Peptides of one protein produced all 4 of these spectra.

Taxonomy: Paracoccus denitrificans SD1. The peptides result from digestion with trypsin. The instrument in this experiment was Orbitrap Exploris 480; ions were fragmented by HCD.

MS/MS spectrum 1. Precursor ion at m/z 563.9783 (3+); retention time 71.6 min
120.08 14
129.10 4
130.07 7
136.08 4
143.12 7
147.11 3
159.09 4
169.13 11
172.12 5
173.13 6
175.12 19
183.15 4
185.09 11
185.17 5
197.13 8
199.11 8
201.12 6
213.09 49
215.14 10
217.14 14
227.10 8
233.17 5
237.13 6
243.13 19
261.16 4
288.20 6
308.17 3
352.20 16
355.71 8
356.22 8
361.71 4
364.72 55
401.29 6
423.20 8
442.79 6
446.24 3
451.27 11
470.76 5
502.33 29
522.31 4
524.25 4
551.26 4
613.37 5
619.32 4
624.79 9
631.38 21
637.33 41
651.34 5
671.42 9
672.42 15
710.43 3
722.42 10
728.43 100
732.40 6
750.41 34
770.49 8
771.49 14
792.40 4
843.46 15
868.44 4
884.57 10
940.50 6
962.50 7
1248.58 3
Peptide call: LTHVADLPDPETLIR - 99%
Peak annotations:
120.08 14 unknown
129.10 4 unknown
130.07 7 unknown
136.08 4 unknown
143.12 7 unknown
147.11 3 unknown
159.09 4 unknown
169.13 11 unknown
172.12 5 unknown
173.13 6 unknown
175.12 19 y(1)
183.15 4 unknown
185.09 11 internal PD-CO
185.17 5 unknown
197.13 8 b(2)-H2O
199.11 8 internal PE-CO
201.12 6 unknown
213.09 49 internal PD
215.14 10 b(2)
217.14 14 unknown
227.10 8 internal PE
233.17 5 unknown
237.13 6 internal HV
243.13 19 unknown
261.16 4 unknown
288.20 6 y(2)
308.17 3 internal HVA
352.20 16 b(3)
355.71 8 y(6)-H2O^2
356.22 8 unknown
361.71 4 unknown
364.72 55 y(6)^2
401.29 6 y(3)
423.20 8 internal HVAD
442.79 6 unknown
446.24 3 unknown
451.27 11 b(4)
470.76 5 y(8)^2
502.33 29 y(4)
522.31 4 b(5)
524.25 4 unknown
551.26 4 unknown
613.37 5 y(5)-H2O
619.32 4 b(6)-H2O
624.79 9 unknown
631.38 21 y(5)
637.33 41 b(6)
651.34 5 unknown
671.42 9 unknown
672.42 15 unknown
710.43 3 y(6)-H2O
722.42 10 a(7)
728.43 100 y(6)
732.40 6 b(7)-H2O
750.41 34 b(7)
770.49 8 unknown
771.49 14 unknown
792.40 4 unknown
843.46 15 y(7)
868.44 4 unknown
884.57 10 unknown
940.50 6 y(8)
962.50 7 b(9)
1248.58 3 unknown

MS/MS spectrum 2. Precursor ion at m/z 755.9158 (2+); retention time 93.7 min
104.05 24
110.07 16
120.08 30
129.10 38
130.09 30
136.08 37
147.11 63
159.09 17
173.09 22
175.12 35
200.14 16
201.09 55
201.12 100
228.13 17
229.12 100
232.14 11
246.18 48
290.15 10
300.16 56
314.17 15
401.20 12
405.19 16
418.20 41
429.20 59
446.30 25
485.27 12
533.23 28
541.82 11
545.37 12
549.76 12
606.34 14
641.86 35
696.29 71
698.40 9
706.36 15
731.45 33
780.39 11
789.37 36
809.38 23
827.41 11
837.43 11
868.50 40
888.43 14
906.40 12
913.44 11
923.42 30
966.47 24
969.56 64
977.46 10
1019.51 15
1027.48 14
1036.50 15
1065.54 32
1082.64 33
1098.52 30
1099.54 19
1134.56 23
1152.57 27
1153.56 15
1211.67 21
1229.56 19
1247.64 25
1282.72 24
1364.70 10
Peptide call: DLAEITHWVSIVK - 99%
Peak annotations:
104.05 24 unknown
110.07 16 Imm-H
120.08 30 unknown
129.10 38 y(1)-H2O
130.09 30 y(1)-NH3
136.08 37 unknown
147.11 63 y(1)
159.09 17 Imm-W
173.09 22 unknown
175.12 35 unknown
200.14 16 unknown
201.09 55 unknown
201.12 100 a(2)
228.13 17 unknown
229.12 100 b(2)
232.14 11 unknown
246.18 48 y(2)
290.15 10 unknown
300.16 56 b(3)
314.17 15 unknown
401.20 12 a(4)
405.19 16 unknown
418.20 41 unknown
429.20 59 b(4)
446.30 25 y(4)
485.27 12 y(8)^2
533.23 28 unknown
541.82 11 y(9)^2
545.37 12 y(5)
549.76 12 unknown
606.34 14 y(10)^2
641.86 35 y(11)^2
696.29 71 unknown
698.40 9 y(12)^2
706.36 15 unknown
731.45 33 y(6)
780.39 11 b(7)
789.37 36 unknown
809.38 23 unknown
827.41 11 unknown
837.43 11 unknown
868.50 40 y(7)
888.43 14 unknown
906.40 12 unknown
913.44 11 unknown
923.42 30 unknown
966.47 24 b(8)
969.56 64 y(8)
977.46 10 unknown
1019.51 15 unknown
1027.48 14 unknown
1036.50 15 unknown
1065.54 32 b(9)
1082.64 33 y(9)
1098.52 30 unknown
1099.54 19 unknown
1134.56 23 b(10)-H2O
1152.57 27 b(10)
1153.56 15 unknown
1211.67 21 y(10)
1229.56 19 unknown
1247.64 25 b(11)-H2O
1282.72 24 y(11)
1364.70 10 unknown
Looks chimeric with: AELDYHALNAMLNLYDGEGR (3+), giving 175.12 is y(1) | 201.09 is b(2) | 232.14 is y(2) | 314.17 is b(3) | 418.20 is y(4) | 533.23 is y(5) | 696.29 is y(6) | 809.38 is y(7) | 913.44 is b(8) | 923.42 is y(8) | 1027.48 is b(9) | 1098.52 is b(10) | 1229.56 is b(11)

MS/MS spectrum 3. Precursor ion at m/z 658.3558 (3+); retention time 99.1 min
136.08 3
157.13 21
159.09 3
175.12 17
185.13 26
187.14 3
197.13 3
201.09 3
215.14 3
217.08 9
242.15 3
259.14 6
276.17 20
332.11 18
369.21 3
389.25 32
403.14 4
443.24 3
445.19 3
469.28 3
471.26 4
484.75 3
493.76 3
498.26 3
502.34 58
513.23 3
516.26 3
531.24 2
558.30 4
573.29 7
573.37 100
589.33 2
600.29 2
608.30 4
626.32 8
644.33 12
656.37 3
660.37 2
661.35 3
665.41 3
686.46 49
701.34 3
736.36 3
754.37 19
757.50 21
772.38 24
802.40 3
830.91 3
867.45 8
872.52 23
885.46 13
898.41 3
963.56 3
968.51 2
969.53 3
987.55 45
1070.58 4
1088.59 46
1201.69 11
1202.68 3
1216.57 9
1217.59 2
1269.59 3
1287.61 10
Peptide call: IATTEGAQITDDALALITR - 99%
Peak annotations:
136.08 3 unknown
157.13 21 a(2)
159.09 3 unknown
175.12 17 y(1)
185.13 26 b(2)
187.14 3 internal IT-CO
197.13 3 internal IT-H2O
201.09 3 unknown
215.14 3 internal IT
217.08 9 internal TD
242.15 3 internal QI
259.14 6 y(2)-NH3
276.17 20 y(2)
332.11 18 internal TDD
369.21 3 b(4)-H2O
389.25 32 y(3)
403.14 4 unknown
443.24 3 unknown
445.19 3 internal ITDD
469.28 3 unknown
471.26 4 unknown
484.75 3 unknown
493.76 3 unknown
498.26 3 b(5)-H2O
502.34 58 y(4)
513.23 3 unknown
516.26 3 b(5)
531.24 2 unknown
558.30 4 unknown
573.29 7 b(6)
573.37 100 y(5)
589.33 2 unknown
600.29 2 unknown
608.30 4 unknown
626.32 8 b(7)-H2O
644.33 12 b(7)
656.37 3 y(12)-H2O^2
660.37 2 unknown
661.35 3 unknown
665.41 3 unknown
686.46 49 y(6)
701.34 3 unknown
736.36 3 unknown
754.37 19 b(8)-H2O
757.50 21 y(7)
772.38 24 b(8)
802.40 3 unknown
830.91 3 unknown
867.45 8 b(9)-H2O
872.52 23 y(8)
885.46 13 b(9)
898.41 3 unknown
963.56 3 unknown
968.51 2 b(10)-H2O
969.53 3 y(9)-H2O
987.55 45 y(9)
1070.58 4 y(10)-H2O
1088.59 46 y(10)
1201.69 11 unknown
1202.68 3 unknown
1216.57 9 b(12)
1217.59 2 unknown
1269.59 3 b(13)-H2O
1287.61 10 b(13)

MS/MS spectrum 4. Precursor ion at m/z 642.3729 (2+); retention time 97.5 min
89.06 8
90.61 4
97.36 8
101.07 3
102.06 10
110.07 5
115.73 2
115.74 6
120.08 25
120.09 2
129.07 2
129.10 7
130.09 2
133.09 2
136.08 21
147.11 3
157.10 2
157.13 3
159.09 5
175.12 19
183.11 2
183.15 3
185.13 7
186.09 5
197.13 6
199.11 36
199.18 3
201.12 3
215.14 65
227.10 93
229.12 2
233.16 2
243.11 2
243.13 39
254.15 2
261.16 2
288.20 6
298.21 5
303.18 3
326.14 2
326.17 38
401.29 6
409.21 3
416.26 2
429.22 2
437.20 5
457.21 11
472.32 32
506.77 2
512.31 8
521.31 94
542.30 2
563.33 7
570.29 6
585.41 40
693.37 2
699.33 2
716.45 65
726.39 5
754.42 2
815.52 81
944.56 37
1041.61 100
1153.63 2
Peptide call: IEPEVMIALLR - 99%
Peak annotations:
89.06 8 unknown
90.61 4 unknown
97.36 8 unknown
101.07 3 unknown
102.06 10 Imm-E
110.07 5 unknown
115.73 2 unknown
115.74 6 unknown
120.08 25 unknown
120.09 2 unknown
129.07 2 unknown
129.10 7 unknown
130.09 2 unknown
133.09 2 unknown
136.08 21 unknown
147.11 3 unknown
157.10 2 unknown
157.13 3 internal IA-CO
159.09 5 unknown
175.12 19 y(1)
183.11 2 unknown
183.15 3 unknown
185.13 7 internal IA
186.09 5 unknown
197.13 6 unknown
199.11 36 internal EP-CO
199.18 3 unknown
201.12 3 internal EV-CO
215.14 65 a(2)
227.10 93 internal EP
229.12 2 internal EV
233.16 2 unknown
243.11 2 unknown
243.13 39 b(2)
254.15 2 unknown
261.16 2 unknown
288.20 6 y(2)
298.21 5 internal IAL
303.18 3 unknown
326.14 2 unknown
326.17 38 internal PEV
401.29 6 y(3)
409.21 3 unknown
416.26 2 unknown
429.22 2 unknown
437.20 5 unknown
457.21 11 internal PEVM
472.32 32 y(4)
506.77 2 unknown
512.31 8 y(9)-H2O^2
521.31 94 y(9)^2
542.30 2 unknown
563.33 7 unknown
570.29 6 internal PEVMI
585.41 40 y(5)
693.37 2 unknown
699.33 2 b(6)
716.45 65 y(6)
726.39 5 unknown
754.42 2 unknown
815.52 81 y(7)
944.56 37 y(8)
1041.61 100 y(9)
1153.63 2 y(10)-NH3

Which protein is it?
DNA polymerase III subunit gamma/tau (dnaX, A1B872).

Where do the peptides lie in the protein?
IEPEVMIALLR (188-198), IATTEGAQITDDALALITR (200-218), DLAEITHWVSIVK (294-306), LTHVADLPDPETLIR (368-382).

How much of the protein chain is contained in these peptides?
The sequence coverage is 58 of 592 residues, equal to 10%.